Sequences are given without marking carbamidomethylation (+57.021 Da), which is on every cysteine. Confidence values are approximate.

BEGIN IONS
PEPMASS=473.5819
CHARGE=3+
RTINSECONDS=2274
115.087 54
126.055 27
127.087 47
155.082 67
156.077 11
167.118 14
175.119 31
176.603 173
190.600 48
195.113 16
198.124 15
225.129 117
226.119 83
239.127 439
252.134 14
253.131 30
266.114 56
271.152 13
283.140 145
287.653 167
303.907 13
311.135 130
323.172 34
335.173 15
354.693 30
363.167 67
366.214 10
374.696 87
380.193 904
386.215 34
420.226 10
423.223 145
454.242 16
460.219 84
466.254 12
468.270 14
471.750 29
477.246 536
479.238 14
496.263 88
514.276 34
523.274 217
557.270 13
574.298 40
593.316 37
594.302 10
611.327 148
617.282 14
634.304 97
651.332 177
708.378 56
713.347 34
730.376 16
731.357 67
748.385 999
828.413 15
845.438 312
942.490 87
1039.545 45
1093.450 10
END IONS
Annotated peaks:
ion	m/z
int GP-CO	127.09
int GP	155.08
y1	156.08
int PP-CO	167.12
int PP	195.11
a2	198.12
b2	226.12
int GPP	252.13
y2	253.13
b3-NH3	266.11
int GGR	271.15
b3	283.14
int PPQ	323.17
b4-NH3	363.17
y7^2+	374.70
b4	380.19
int PPPQ	420.23
y8^2+	423.22
b5-NH3	460.22
y4	466.25
y9^2+	471.75
b5	477.25
int PQGGR	496.26
y5	523.27
b6-NH3	557.27
b6	574.30
int PPQGGR	593.32
y6-NH3	634.30
y6	651.33
y7-NH3	731.36
y7	748.39
y8-NH3	828.41
y8	845.44
y9	942.49
y10	1039.55
Peptide candidates:
1) PQGPPPPPQGGRPH (prob. 99%)
Error: +1.7 ppm
Share of listed intensity explained: 74%
Backbone bonds with an ion: 11 of 13
From protein: Basic salivary proline-rich protein 3 (PRB3, Q04118)
Residues: 329-342
Species: Homo sapiens

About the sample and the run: The sample originates from Homo sapiens. Sample conditions: material: stimulated saliva; extract: LysC and trypsin digest; method: nano-LC C18 reversed phase, Q Exactive HF, top12 DDA HCD. Ion dissociation was performed by HCD.